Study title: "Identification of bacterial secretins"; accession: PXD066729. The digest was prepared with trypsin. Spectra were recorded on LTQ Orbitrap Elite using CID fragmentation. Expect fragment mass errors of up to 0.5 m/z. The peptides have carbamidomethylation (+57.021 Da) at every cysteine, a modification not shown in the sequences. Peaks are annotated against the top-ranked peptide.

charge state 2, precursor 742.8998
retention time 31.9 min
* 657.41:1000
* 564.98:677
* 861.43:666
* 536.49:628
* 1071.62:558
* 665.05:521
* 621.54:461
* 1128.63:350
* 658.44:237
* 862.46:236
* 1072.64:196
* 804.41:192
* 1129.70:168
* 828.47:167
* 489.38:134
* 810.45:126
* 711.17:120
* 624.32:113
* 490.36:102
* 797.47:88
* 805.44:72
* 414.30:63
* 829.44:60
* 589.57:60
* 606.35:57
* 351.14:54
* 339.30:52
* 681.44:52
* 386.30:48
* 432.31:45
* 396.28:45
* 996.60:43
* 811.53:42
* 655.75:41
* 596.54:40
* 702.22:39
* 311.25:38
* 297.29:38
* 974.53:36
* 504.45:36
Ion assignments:
ion	m/z
y4	432.31
y5	489.38
y7	657.41
y8	804.41
y9	861.43
y10	974.53
y11	1071.62
y11++	536.49
y12	1128.63
y12++	564.98
y13++	621.54
y14++	665.05
b7	624.32
b8	681.44
b9	828.47
b11	996.60
b4-H2O	339.30
b5-H2O	396.28
b7-H2O	606.35
b9-H2O	810.45
a5	386.30
a7	596.54
y7 13C	658.44
y8 13C	805.44
b9-H2O 13C	811.53
b9 13C	829.44
y9 13C	862.46
y11 13C	1072.64
y12 13C	1129.70
Match: GVSLGPIGM(ox)PAGSAVR
ID confidence: confident
PTMs: oxidation on M9
Molecular formula: C63H109N19O20S
Matched intensity: 91%
Stretches of unproven order: G1-V2, P10-A11, S13-R16